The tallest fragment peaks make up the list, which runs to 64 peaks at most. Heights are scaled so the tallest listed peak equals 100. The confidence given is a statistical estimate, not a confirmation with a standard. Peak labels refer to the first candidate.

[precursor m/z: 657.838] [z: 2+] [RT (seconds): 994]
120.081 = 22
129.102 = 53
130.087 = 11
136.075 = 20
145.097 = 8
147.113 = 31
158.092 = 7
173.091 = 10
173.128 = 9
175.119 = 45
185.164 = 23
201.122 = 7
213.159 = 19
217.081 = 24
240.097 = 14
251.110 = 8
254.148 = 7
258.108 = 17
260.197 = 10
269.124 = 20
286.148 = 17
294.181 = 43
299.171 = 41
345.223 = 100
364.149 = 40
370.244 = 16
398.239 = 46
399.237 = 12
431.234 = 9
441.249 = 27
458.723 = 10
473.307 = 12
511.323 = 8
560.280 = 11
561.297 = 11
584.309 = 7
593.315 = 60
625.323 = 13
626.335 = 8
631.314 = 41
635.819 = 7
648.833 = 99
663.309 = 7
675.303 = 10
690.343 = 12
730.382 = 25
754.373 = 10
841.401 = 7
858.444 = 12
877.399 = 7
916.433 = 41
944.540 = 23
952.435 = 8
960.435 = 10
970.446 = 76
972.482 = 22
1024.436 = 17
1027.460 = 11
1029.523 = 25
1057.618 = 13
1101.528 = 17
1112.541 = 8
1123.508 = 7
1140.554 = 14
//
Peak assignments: 175.119 y1+ +R, 345.223 y3+ +GL, 561.297 y5+ +TD, 690.343 y6+ +E, 916.433 y8+ +PE, 458.723 y8++, 1029.523 y9+ +L, 593.315 y10++ +R, 286.148 b2+ +ER, 399.237 b3+ +L, 625.323 b5+ +PE, 754.373 b6+ +E, 970.446 b8+ +TD, 1027.460 b9+ +G, 1140.554 b10+ +L, 158.092 y1-NH3+, 584.309 y10-H2O++, 269.124 b2-NH3+, 952.435 b8-H2O+, 1123.508 b10-NH3+, 648.833 precursor-H2O++, 217.081 int. TD
Match: ERLPEETDGLR [99%]
Theoretical neutral mass: 1313.6575 Da
Explained intensity: 45%
Bonds covered: 8 of 10
Taxon: Stylophora pistillata
Measured neutral mass: 1313.661 Da
Further peaks fit a co-eluting peptide: VLENQVAEANAR [z=2] - 213.159 b2+, 431.234 y4+, 560.280 y5+, 631.314 y6+, 730.382 y7+, 858.444 y8+, 972.482 y9+, 1101.528 y10+

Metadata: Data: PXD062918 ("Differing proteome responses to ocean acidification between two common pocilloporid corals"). Species: Stylophora pistillata. The study asks how two pocilloporid corals, Stylophora pistillata and Pocillopora damicornis, adjust their proteomes to ocean acidification. Colonies were kept for about two months in seawater at control (~480 ppm), moderate (~940 ppm) or high (~2800 ppm) pCO2, and whole-body tissue was analysed by label-free quantitative proteomics with three or more replicates per species and treatment. Experimental condition: material: whole body tissue; treatment: seawater pCO2 ~940 ppm; time: 62 days; medium: seawater at 28 C; method: Q Exactive HF, label-free. The sample was digested using trypsin. Fragmentation: HCD.